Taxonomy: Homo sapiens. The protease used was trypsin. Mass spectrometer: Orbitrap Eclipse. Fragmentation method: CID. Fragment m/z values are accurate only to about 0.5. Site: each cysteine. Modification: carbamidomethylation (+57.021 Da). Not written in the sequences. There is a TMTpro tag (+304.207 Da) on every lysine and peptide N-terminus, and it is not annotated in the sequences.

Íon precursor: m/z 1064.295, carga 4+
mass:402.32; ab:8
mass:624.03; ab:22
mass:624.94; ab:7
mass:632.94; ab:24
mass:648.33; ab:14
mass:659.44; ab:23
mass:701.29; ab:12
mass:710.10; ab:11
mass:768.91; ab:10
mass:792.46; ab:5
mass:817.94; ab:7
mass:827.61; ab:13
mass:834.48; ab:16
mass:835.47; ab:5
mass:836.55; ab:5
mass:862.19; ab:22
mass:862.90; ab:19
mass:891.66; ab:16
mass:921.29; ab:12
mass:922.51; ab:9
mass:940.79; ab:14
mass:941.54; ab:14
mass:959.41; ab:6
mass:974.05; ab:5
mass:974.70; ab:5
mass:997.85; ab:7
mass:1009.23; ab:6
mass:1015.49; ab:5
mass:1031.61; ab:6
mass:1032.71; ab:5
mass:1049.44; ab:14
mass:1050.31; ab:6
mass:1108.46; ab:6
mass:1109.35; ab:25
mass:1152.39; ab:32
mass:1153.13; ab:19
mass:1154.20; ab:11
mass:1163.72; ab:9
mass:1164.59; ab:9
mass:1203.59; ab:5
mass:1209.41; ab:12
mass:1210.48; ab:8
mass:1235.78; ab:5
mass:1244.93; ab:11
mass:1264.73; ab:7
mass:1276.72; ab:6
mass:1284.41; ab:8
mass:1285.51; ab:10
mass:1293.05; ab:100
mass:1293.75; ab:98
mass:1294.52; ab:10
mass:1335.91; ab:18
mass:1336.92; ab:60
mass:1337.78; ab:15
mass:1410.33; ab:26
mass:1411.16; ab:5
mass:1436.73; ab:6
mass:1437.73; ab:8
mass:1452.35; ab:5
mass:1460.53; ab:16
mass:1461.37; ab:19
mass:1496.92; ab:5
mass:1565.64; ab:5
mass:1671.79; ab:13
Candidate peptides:
  EVDWSQNTATFSPAISPTHPGEGLVLRPLCTADLNR 0.90
Elemental formula: C180[13C]7H294N50[15N]2O59S | Theoretical neutral mass: 4253.1500 Da | Explained intensity: 32% | Backbone bonds with an ion: 12 of 35 | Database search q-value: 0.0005 | Protein: Glucosamine 6-phosphate N-acetyltransferase (GNPNAT1, Q96EK6) | Location: 16-51 | Protein's organism: Homo sapiens | Observed mass: 4253.151 Da
Labelled peaks: y3 +LNR (402.32), y20++ (1108.46), y21++ +S (1152.39), y24++ +PAI (1293.05), y24+++ (862.19), y27++ +TFS (1460.53), y27+++ (974.05), y28+++ +A (997.85), b3 +EVD (648.33), b4 +W (834.48), b5 +S (921.29), b6 +Q (1049.44), b7 +N (1163.72), b8++ +T (632.94), b10 +AT (1436.73), b11-H2O (1565.64), b4 M+1 (835.47), b6 M+1 (1050.31)